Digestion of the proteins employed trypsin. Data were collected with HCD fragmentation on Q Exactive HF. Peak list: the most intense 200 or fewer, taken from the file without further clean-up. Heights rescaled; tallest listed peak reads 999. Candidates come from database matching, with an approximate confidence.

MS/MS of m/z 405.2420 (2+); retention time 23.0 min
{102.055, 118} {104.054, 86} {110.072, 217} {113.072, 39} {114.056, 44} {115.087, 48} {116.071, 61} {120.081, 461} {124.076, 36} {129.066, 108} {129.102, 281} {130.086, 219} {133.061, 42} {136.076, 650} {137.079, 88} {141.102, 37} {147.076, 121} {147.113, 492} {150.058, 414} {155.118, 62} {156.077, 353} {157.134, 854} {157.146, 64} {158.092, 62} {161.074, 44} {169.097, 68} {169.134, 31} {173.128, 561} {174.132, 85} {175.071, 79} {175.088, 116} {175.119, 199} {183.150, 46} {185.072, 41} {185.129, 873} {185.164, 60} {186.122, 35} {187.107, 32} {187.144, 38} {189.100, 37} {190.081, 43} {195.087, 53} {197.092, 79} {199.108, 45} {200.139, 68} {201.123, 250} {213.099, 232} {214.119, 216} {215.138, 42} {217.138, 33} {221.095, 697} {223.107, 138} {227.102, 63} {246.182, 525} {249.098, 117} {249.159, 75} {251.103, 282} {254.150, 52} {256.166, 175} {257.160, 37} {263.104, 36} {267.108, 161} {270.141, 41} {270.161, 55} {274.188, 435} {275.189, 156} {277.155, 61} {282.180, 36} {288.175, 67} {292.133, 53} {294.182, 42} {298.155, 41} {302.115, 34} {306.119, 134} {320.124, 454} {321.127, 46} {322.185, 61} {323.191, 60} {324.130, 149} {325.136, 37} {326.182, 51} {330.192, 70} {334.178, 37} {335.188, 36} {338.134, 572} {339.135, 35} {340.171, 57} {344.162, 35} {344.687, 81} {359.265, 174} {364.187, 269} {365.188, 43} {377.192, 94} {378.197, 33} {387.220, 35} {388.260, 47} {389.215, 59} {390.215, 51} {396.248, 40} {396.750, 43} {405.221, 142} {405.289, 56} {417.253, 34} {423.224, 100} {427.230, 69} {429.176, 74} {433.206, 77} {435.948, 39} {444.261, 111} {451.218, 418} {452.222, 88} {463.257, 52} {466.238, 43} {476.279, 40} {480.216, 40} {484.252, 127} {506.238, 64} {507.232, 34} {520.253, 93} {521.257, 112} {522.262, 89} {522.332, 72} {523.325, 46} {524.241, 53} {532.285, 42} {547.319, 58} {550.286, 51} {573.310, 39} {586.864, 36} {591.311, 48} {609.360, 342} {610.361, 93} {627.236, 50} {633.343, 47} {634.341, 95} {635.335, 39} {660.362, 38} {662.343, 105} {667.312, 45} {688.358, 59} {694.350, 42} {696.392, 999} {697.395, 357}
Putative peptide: ISSYLVK (99%)
Mods: none | Precursor mass error: -0.0 ppm | Bonds covered: 6 of 6 | Residues the ladder does not order: none
Annotated peaks:
ion	m/z
y1-H2O	129.102
y1-NH3	130.086
Imm-Y	136.076
Imm-Y M+1	137.079
y1	147.113
a2	173.128
a2 M+1	174.132
b2	201.123
y2	246.182
int. SSY-H2O	320.124
int. SSY-H2O M+1	321.127
int. SSY	338.134
int. SSY M+1	339.135
y3	359.265
int. SYL	364.187
int. SYL M+1	365.188
a4	423.224
b4-H2O	433.206
b4	451.218
b4 M+1	452.222
int. SYLV	463.257
y4	522.332
y5	609.360
y5 M+1	610.361
y6	696.392
y6 M+1	697.395